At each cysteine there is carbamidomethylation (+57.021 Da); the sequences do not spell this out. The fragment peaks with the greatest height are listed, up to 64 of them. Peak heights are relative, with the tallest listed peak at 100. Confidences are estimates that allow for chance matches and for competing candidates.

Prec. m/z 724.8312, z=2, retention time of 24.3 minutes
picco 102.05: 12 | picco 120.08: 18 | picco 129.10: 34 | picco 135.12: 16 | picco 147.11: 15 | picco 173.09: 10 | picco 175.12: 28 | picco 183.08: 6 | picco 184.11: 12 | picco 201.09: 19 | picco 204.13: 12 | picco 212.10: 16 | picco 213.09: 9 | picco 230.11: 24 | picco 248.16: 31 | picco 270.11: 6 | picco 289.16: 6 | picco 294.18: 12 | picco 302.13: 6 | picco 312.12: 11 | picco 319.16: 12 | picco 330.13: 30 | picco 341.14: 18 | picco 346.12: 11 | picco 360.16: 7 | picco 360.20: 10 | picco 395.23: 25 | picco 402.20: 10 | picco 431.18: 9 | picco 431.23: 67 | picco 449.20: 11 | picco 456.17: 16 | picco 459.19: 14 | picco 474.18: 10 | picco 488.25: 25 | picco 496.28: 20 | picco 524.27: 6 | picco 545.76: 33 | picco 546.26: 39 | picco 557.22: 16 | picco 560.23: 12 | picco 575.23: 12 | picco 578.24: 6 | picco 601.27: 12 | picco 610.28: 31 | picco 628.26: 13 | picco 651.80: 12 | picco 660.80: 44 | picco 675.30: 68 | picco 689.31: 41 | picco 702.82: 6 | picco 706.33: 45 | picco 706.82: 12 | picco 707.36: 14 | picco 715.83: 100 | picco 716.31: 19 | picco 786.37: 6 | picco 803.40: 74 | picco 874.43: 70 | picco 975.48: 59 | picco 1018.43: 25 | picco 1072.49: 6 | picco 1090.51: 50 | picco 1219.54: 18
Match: AGTEDTAKEDAANR (confidence 0.99)
Modified residues: none; Monoisotopic mass: 1447.6539 Da; Source protein: Gelsolin (GSN, P06396); Position in protein: 282-295; Residues the ladder does not order: none
Fragment ions: 102.05 -> E immonium | 173.09 -> internal-TA | 175.12 -> y1 | 212.10 -> b3-H2O | 230.11 -> b3 | 289.16 -> y2 | 341.14 -> b4-H2O | 346.12 -> internal-TED | 360.20 -> y3 | 402.20 -> y7²⁺ | 431.23 -> y4 | 456.17 -> b5-H2O | 474.18 -> b5 | 488.25 -> y9²⁺ | 545.76 -> y10²⁺ | 546.26 -> y5 | 557.22 -> b6-H2O | 575.23 -> b6 | 601.27 -> y11-H2O²⁺ | 610.28 -> y11²⁺ | 628.26 -> b7-H2O | 651.80 -> y12-H2O²⁺ | 660.80 -> y12²⁺ | 675.30 -> y6 | 689.31 -> y13²⁺ | 715.83 -> precursor-H2O²⁺ | 716.31 -> precursor-NH3²⁺ | 786.37 -> y7-NH3 | 803.40 -> y7 | 874.43 -> y8 | 975.48 -> y9 | 1018.43 -> b10 | 1072.49 -> y10-H2O | 1090.51 -> y10 | 1219.54 -> y11

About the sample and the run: Source species: Homo sapiens. Experimental condition: strain: HCA2-hTert; material: primary fibroblasts; genotype: ATG7 knockout; treatment: heavy SILAC labeling (13C6 Arg, 13C6 Lys); time: 4 days of labeling; medium: SILAC MEM with 15% dialyzed FBS; setting: confluent quiescent culture. Precursor fragmentation: HCD.